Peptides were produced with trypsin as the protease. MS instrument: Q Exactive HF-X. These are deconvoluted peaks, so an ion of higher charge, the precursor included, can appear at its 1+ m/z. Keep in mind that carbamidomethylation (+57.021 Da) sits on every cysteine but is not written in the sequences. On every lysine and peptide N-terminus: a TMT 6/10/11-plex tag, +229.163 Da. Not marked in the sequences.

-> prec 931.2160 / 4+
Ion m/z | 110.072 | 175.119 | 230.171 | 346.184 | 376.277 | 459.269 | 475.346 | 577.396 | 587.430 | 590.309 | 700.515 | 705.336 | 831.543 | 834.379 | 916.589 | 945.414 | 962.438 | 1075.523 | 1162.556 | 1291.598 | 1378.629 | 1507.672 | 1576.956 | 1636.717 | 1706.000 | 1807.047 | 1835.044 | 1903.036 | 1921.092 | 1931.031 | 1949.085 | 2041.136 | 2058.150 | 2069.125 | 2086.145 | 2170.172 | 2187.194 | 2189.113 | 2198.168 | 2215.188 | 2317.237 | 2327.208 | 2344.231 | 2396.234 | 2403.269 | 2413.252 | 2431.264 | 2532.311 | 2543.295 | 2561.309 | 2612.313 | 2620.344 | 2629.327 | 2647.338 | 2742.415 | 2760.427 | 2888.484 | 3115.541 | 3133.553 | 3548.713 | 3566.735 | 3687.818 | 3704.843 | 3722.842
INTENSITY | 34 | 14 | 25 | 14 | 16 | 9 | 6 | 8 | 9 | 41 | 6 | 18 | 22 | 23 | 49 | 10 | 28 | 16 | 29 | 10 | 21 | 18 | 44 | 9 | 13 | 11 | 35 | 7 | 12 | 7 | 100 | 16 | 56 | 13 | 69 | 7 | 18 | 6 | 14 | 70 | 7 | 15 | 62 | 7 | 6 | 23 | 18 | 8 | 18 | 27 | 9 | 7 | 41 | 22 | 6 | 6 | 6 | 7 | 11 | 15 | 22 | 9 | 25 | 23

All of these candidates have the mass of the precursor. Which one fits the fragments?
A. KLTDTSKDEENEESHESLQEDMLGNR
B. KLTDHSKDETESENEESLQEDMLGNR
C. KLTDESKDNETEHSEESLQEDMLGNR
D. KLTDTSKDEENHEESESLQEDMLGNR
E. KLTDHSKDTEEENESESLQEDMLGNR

D = KLTDTSKDEENHEESESLQEDMLGNR.

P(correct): 99%
Peaks accounted for:
mz,ion
110.072,imm. H
175.119,y1+
230.171,intact tag
346.184,y3+
459.269,y4+
587.430,b1+
590.309,y5+
700.515,b2+
705.336,y6+
834.379,y7+
916.589,b4+
945.414,y8-NH3+
962.438,y8+
1075.523,y9+
1162.556,y10+
1291.598,y11+
1378.629,y12+
1507.672,y13+
1576.956,b8+
1636.717,y14+
1706.000,b9+
1807.047,a10+
1835.044,b10+
1921.092,a11+
1949.085,b11+
2058.150,a12+
2069.125,b12-NH3+
2086.145,b12+
2187.194,a13+
2198.168,b13-NH3+
2215.188,b13+
2327.208,b14-NH3+
2344.231,b14+
2403.269,a15+
2413.252,b15-H2O+
2431.264,b15+
2543.295,b16-NH3+
2629.327,b17-H2O+
2647.338,b17+
2742.415,b18-H2O+
2760.427,b18+
2888.484,b19+
3115.541,b21-NH3+